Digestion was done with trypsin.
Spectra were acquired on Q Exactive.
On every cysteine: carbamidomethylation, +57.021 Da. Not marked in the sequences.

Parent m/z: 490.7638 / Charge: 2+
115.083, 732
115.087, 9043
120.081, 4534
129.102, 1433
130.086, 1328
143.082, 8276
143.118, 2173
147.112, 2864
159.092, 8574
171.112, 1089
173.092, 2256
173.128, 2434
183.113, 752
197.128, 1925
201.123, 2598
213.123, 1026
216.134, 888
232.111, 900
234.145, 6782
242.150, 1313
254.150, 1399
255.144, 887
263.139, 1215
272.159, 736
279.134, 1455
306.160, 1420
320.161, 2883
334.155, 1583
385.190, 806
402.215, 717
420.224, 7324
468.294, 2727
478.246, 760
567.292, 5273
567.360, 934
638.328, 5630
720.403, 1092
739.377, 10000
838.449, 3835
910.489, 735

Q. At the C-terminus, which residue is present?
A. K, that is, lysine.

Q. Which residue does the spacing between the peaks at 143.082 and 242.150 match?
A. The interval measures 99.068 and matches valine (V), residue mass 99.068.

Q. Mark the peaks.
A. 147.11 [y1], 234.15 [y2], 420.22 [y3], 567.29 [y4], 638.33 [y5], 739.38 [y6], 838.45 [y7], 143.08 [b2], 242.15 [b3], 129.10 [y1-H2O], 130.09 [y1-NH3], 216.13 [y2-H2O], 402.22 [y3-H2O], 115.09 [a2], 143.12 [int. AV-CO], 171.11 [int. AV], 173.09 [int. TA], 173.13 [int. VT-CO], 183.11 [int. VT-H2O], 201.12 [int. VT], 254.15 [int. AVT-H2O], 272.16 [int. AVT], 306.16 [int. FW-CO], 320.16 [int. TAF], 334.16 [int. FW], 120.08 [F immonium], 159.09 [W immonium]

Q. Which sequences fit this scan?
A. AAVTAFWSK
Reliability: secure

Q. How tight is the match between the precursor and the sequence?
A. Theoretical m/z 490.7636; mass error +0.3 ppm.

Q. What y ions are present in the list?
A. y1, y2, y3, y4, y5, y6 and y7.